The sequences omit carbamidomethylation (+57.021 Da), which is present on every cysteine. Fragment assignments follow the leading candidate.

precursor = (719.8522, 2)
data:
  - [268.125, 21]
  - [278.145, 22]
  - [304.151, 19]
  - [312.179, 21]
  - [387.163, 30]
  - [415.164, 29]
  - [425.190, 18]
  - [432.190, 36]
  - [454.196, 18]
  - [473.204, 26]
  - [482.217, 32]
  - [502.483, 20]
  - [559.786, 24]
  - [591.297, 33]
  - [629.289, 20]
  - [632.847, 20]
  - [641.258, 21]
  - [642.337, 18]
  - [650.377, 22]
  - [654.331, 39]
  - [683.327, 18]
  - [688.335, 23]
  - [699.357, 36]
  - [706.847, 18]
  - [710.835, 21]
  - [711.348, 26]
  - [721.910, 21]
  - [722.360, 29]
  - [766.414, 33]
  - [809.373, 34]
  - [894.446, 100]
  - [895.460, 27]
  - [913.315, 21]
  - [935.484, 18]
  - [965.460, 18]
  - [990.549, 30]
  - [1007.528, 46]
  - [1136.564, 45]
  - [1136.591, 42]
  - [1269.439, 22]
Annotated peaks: 650.377 [y5] | 894.446 [y7] | 1007.528 [y8] | 1136.591 [y9] | 654.331 [y10²⁺] | 432.190 [b3] | 559.786 [y9-H2O²⁺] | 415.164 [b3-NH3] | 711.348 [precursor-NH3²⁺]
Sequence: MK(+43.01)ELEDNLLYK
Estimated probability: 0.40

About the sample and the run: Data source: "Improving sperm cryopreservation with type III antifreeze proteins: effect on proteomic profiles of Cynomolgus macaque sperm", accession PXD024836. Enzymatic digestion was performed using trypsin. Tandem mass spectra were obtained on timsTOF Pro.